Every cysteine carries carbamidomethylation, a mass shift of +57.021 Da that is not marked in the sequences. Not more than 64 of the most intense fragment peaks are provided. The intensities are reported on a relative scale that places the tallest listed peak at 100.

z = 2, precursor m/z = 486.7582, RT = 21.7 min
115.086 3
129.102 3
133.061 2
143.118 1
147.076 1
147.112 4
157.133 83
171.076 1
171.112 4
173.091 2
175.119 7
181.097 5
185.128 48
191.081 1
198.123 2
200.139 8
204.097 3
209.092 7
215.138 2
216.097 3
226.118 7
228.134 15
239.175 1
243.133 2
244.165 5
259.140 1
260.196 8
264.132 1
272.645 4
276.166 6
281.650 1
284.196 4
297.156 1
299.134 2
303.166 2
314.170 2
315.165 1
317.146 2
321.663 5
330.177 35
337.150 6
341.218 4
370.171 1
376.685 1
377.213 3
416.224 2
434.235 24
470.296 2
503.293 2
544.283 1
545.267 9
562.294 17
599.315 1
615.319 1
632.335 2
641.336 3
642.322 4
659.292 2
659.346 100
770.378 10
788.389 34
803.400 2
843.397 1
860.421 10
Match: AIEPQGTTR
P(correct): 99%
Calculated monoisotopic mass: 971.5036 Da
Mass error: -1.8 ppm
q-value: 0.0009
Protein's organism: Bos taurus
Ion assignments: 157.133 [a2]; 175.119 [y1]; 185.128 [b2]; 198.123 [internal-PQ-28]; 215.138 [internal-IE-28]; 226.118 [internal-PQ]; 243.133 [internal-IE]; 259.140 [y2-17]; 272.645 [y5-18^2+]; 276.166 [y2]; 281.650 [y5^2+]; 314.170 [b3]; 321.663 [y6-17^2+]; 330.177 [y6^2+]; 377.213 [y3]; 416.224 [y4-18]; 434.235 [y4]; 544.283 [y5-18]; 545.267 [y5-17]; 562.294 [y5]; 641.336 [y6-18]; 642.322 [y6-17]; 659.346 [y6]; 770.378 [y7-18]; 788.389 [y7]

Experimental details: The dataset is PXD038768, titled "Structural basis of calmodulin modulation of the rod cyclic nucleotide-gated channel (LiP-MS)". Sample source (organism): Bos taurus. Conditions of this sample: material: rod outer segment membranes. For digestion, trypsin was used. The fragmentation method was HCD, and the measurements were made on Orbitrap Exploris 480.